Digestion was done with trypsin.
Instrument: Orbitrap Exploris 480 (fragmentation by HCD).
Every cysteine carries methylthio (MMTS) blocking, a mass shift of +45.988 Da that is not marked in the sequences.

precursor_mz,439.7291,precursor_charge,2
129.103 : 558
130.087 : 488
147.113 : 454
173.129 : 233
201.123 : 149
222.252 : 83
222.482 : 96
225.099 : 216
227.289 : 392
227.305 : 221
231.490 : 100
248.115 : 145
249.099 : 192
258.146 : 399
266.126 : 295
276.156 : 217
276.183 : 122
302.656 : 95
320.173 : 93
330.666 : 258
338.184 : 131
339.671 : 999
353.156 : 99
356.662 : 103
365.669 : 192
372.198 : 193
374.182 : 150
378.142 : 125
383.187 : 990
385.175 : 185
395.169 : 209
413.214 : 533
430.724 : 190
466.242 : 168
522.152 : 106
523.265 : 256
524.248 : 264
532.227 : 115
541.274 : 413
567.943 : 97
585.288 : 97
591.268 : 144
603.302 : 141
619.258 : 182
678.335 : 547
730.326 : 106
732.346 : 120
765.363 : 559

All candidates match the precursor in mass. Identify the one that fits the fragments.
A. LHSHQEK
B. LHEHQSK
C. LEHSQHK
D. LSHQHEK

The peptide is LSHQHEK (D). Per candidate, the matched b and y ions number 8 for A, 4 for B, 4 for C and 13 for D.

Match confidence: 99%
Matched peaks:
m/z 129.103: y1-H2O
m/z 130.087: y1-NH3
m/z 147.113: y1
m/z 173.129: a2
m/z 201.123: b2
m/z 225.099: int. SH
m/z 258.146: y2-H2O
m/z 266.126: int. HQ
m/z 276.156: y2
m/z 320.173: b3-H2O
m/z 330.666: y5-H2O^2
m/z 338.184: b3
m/z 339.671: y5^2
m/z 353.156: int. SHQ
m/z 374.182: y6-H2O^2
m/z 383.187: y6^2
m/z 395.169: int. QHE
m/z 413.214: y3
m/z 430.724: p-H2O^2
m/z 466.242: b4
m/z 523.265: y4-H2O
m/z 524.248: y4-NH3
m/z 532.227: int. HQHE
m/z 541.274: y4
m/z 585.288: b5-H2O
m/z 603.302: b5
m/z 678.335: y5
m/z 732.346: b6
m/z 765.363: y6